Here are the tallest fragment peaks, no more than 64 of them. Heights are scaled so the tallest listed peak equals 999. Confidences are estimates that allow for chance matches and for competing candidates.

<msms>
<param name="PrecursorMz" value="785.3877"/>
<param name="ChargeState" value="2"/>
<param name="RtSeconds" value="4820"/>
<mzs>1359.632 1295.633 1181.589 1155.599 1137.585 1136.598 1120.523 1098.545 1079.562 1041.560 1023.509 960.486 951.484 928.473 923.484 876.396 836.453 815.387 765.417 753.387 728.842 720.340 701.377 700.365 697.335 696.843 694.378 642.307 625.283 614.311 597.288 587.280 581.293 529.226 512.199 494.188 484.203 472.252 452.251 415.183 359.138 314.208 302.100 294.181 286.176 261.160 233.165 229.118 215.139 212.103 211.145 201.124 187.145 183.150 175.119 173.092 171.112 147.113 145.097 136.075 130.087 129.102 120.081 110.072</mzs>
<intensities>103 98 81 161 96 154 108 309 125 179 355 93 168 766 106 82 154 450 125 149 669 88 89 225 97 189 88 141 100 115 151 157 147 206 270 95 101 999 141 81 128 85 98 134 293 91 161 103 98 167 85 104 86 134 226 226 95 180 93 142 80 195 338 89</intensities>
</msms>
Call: IPNM[Oxidation]FDAAIEGTFK
Conf.: 0.90
Modifications: oxidation on M4 | Formula: C71H108N16O22S | Error: +4.1 ppm | Intensity explained: 33% | Bond coverage: 11 of 13 | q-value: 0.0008
Annotated peaks:
- 147.113: y1
- 294.181: y2
- 452.251: y4
- 581.293: y5
- 694.378: y6
- 765.417: y7
- 836.453: y8
- 951.484: y9
- 1098.545: y10
- 1359.632: y12
- 728.842: y13++
- 211.145: b2
- 876.396: b8
- 129.102: y1-H2O
- 130.087: y1-NH3
- 1181.589: y11-CH4SO
- 1295.633: y12-CH4SO
- 696.843: y13-CH4SO++
- 183.150: a2
- 753.387: precursor-CH4SO++
- 359.138: int(PNM[Oxidation])
- 120.081: immonium F

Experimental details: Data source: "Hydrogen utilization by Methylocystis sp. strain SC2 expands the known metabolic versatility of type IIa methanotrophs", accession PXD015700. Biological source: Methylocystis hydrogenophila. Sample details: strain: SC2; material: cells. The digestion used trypsin. Acquisition instrument: Q Exactive.